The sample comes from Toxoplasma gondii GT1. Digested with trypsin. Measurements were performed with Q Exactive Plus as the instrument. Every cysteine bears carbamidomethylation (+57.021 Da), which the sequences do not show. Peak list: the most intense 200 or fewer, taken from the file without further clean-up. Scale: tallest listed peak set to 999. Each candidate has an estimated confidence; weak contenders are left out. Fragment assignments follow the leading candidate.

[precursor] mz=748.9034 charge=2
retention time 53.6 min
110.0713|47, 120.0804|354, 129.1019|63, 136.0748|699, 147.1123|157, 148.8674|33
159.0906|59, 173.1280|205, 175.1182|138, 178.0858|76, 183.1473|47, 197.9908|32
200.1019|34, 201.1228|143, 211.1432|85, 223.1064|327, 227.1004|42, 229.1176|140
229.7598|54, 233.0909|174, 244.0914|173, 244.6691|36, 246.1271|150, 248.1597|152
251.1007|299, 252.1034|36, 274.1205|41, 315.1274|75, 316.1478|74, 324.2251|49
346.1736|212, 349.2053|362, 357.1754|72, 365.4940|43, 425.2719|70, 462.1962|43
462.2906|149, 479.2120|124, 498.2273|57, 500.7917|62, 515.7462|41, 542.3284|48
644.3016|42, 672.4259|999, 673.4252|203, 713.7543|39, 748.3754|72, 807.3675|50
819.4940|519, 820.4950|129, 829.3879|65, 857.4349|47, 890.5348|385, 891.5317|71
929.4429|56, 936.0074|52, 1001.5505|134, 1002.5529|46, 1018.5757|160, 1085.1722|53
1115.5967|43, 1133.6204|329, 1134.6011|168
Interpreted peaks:
m/z 147.1123: y1 +K
m/z 248.1597: y2 +T
m/z 349.2053: y3 +T
m/z 462.2906: y4 +L
m/z 672.4259: y6 +PL
m/z 819.4940: y7 +F
m/z 890.5348: y8 +A
m/z 1133.6204: y10 +DQ
m/z 251.1007: b2 +YS
m/z 479.2120: b4 +LD
m/z 129.1019: y1-H2O
m/z 500.7917: y9-H2O^2+
m/z 1115.5967: y10-H2O
m/z 233.0909: b2-H2O
m/z 346.1736: b3-H2O
m/z 807.3675: b7-H2O
m/z 223.1064: a2
m/z 173.1280: SL-CO internal
m/z 183.1473: PL-CO internal
m/z 200.1019: QA internal
m/z 201.1228: SL internal
m/z 211.1432: PL internal
m/z 229.1176: LD internal
m/z 244.0914: DQ internal
m/z 315.1274: DQA internal
m/z 316.1478: SLD internal
m/z 324.2251: PLL internal
m/z 357.1754: LDQ internal
m/z 425.2719: PLLT internal
m/z 462.1962: DQAF internal
m/z 120.0804: Imm-F
m/z 136.0748: Imm-Y
m/z 252.1034: b2 M+1
m/z 673.4252: y6 M+1
m/z 820.4950: y7 M+1
m/z 891.5317: y8 M+1
Peptide: YSLDQAFPLLTTK
Assignment confidence: 99%
Lower-ranked matches: none found
Modified residues: none | Formula: C70H109N15O21 | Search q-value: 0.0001